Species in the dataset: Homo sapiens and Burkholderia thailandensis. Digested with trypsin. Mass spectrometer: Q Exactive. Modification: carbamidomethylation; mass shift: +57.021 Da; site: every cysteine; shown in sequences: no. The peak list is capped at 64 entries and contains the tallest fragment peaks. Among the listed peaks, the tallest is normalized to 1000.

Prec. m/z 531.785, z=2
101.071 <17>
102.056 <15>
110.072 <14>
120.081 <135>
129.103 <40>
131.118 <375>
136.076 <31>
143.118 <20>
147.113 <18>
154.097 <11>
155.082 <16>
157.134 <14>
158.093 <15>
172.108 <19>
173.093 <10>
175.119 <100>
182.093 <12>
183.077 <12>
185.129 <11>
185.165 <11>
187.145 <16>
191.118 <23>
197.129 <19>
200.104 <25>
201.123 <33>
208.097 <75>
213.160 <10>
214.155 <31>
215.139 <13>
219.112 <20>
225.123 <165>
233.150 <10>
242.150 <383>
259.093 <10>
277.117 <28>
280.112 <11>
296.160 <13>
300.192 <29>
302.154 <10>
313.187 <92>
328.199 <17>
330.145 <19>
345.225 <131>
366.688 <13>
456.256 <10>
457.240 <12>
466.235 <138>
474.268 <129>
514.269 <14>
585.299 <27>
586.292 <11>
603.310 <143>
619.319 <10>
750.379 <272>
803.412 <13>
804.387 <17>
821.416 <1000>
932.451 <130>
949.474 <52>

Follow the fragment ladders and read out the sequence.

The precursor sits at m/z 531.785 with charge 2+, so the neutral mass is 1061.555 Da.

y series, read from the C-terminus, beginning at water plus a proton (19.018):
y1 175.119: +156.101 = R
y3 345.225: +170.106 = perhaps A + V, or G + L/I (order unknown)
y4 474.268: +129.043 = E
y5 603.310: +129.042 = E
y6 750.379: +147.069 = F
y7 821.416: +71.037 = A
y8 949.474: +128.058 = Q
Remaining mass between the last y ion and MH+: 113.09 = L/I

In the b series, reading runs from the N-terminus and begins at a proton (1.007):
b2 242.150: +241.143 = perhaps L/I + Q (order unknown)
b3 313.187: +71.037 = A

Combined: LQAFEE[170.106 Da]R. These steps give only the mass of each gap. Each L may be isoleucine.

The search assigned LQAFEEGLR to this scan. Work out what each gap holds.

The gap of 170.106 is GL, calculated 170.106.
Its calculated mass is 1061.551 Da, and the precursor gives 1061.555.

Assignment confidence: secure
Ions assigned:
101.071,imm(Q)
102.056,imm(E)
120.081,imm(F)
158.093,y1-NH3
172.108,int QA-CO
175.119,y1
191.118,int AF-CO
200.104,int QA
214.155,a2
219.112,int AF
225.123,b2-NH3
242.150,b2
259.093,int EE
277.117,int FE
296.160,b3-NH3
313.187,b3
328.199,y3-NH3
345.225,y3
366.688,y6-H2O++
456.256,y4-H2O
457.240,y4-NH3
466.235,y8-H2O++
474.268,y4
585.299,y5-H2O
603.310,y5
750.379,y6
803.412,y7-H2O
804.387,y7-NH3
821.416,y7
932.451,y8-NH3
949.474,y8